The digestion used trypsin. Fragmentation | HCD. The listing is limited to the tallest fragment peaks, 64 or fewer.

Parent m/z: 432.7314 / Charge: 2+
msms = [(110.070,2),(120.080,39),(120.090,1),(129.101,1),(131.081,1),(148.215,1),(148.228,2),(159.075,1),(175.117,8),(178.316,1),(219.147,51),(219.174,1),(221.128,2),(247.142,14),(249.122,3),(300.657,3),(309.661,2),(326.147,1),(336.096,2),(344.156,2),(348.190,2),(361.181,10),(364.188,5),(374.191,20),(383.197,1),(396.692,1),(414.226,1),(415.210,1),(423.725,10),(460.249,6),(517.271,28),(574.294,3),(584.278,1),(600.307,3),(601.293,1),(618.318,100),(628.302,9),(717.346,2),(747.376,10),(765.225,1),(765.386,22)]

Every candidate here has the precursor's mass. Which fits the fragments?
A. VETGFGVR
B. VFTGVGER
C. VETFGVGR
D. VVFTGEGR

It's B: VFTGVGER.

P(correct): 99%
Annotation: {"618.318": "y6", "219.147": "a2", "120.080": "F immonium", "517.271": "y5", "765.386": "y7", "374.191": "y7-H2O²⁺", "247.142": "b2", "423.725": "precursor-H2O²⁺", "747.376": "y7-H2O", "361.181": "y3", "175.117": "y1", "460.249": "y4", "300.657": "y6-H2O²⁺", "249.122": "FT internal", "600.307": "y6-H2O", "344.156": "y3-NH3", "221.128": "FT-CO internal", "309.661": "y6²⁺", "348.190": "b3", "383.197": "y7²⁺", "159.075": "TG internal", "131.081": "TG-CO internal", "601.293": "y6-NH3"}